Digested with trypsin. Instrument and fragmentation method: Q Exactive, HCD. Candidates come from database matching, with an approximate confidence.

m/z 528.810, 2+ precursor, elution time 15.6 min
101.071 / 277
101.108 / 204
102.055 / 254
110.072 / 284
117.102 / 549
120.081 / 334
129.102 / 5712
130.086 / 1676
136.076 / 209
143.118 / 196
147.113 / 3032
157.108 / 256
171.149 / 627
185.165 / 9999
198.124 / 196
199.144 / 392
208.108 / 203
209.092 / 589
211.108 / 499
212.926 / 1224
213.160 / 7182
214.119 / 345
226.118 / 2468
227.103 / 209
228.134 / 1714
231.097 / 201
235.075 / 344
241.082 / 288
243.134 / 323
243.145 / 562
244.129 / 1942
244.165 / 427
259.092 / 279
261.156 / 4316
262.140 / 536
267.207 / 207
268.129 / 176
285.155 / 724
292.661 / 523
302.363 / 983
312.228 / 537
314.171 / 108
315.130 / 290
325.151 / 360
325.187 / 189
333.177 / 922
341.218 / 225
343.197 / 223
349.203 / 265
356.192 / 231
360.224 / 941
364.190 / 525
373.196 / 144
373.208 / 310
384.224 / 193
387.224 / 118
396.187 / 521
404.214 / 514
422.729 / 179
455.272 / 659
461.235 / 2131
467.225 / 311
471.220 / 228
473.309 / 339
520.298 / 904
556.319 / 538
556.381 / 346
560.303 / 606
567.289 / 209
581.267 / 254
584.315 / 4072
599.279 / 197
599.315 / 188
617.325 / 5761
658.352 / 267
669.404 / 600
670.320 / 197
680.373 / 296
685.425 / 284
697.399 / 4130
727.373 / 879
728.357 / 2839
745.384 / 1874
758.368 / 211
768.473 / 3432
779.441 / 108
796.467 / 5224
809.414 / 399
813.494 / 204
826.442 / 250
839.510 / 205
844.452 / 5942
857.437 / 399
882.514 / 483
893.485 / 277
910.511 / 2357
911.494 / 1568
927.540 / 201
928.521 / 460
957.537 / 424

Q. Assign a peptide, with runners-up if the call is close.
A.
* RGLQELVNK, probability 99%

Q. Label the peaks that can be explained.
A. 129.102 (y1-18) | 796.467 (b7) | 261.156 (y2) | 697.399 (b6) | 584.315 (b5) | 768.473 (a7) | 147.113 (y1) | 910.511 (b8) | 244.129 (y2-17) | 130.086 (y1-17) | 360.224 (y3) | 520.298 (p-17^2+) | 455.272 (b4) | 669.404 (a6) | 243.145 (y2-18) | 556.319 (a5) | 292.661 (b5^2+) | 882.514 (a8) | 473.309 (y4) | 680.373 (b6-17) | 101.071 (immonium Q) | 893.485 (b8-17) | 349.203 (b6^2+) | 102.055 (immonium E) | 343.197 (y3-17) | 567.289 (b5-17) | 101.108 (immonium K) | 779.441 (b7-17)

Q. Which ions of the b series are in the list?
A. b4, b5, b6, b7 and b8.